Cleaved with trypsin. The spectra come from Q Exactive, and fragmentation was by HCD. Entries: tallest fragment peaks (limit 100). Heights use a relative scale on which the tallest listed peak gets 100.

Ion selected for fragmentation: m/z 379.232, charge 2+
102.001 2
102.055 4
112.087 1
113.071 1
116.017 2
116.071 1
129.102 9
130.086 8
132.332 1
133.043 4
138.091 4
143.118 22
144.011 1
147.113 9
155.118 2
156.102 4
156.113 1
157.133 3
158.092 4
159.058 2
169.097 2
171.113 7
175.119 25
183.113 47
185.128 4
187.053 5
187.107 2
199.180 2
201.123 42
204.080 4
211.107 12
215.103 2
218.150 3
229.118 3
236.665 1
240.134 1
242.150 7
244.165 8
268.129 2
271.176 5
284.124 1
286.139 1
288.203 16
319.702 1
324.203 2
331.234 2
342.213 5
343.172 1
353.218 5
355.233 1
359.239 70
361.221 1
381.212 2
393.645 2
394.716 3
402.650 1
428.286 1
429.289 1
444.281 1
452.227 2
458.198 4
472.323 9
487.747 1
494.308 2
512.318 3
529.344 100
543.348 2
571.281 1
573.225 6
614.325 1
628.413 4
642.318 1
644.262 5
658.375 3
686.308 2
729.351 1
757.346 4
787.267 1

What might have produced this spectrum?
EVGLALR
Confidence: 0.99

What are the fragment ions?
a1 at 102.055, immonium R-NH3 at 112.087, GL-CO internal at 143.118, LA-CO internal at 157.133, y1-NH3 at 158.092, GL internal at 171.113, y1 at 175.119, LA internal at 185.128, a2 at 201.123, b2-H2O at 211.107, b2 at 229.118, y4++ at 236.665, GLA internal at 242.150, b3-H2O at 268.129, y2-NH3 at 271.176, b3 at 286.139, y2 at 288.203, y3-NH3 at 342.213, GLAL internal at 355.233, y3 at 359.239, b4-H2O at 381.212, y4 at 472.323, y5-NH3 at 512.318, y5 at 529.344, y6 at 628.413

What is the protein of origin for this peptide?
Mediator of RNA polymerase II transcription subunit 16 (MED16, Q9Y2X0), residues 466 to 472 (not unique: other genes encoding it, 1).

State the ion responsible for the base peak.
Ion y5 is the peak at m/z 529.344: the last 5 residues (GLALR), charge 1+.

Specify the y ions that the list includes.
y1, y2, y3, y4, y5 and y6.

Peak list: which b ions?
b2 and b3.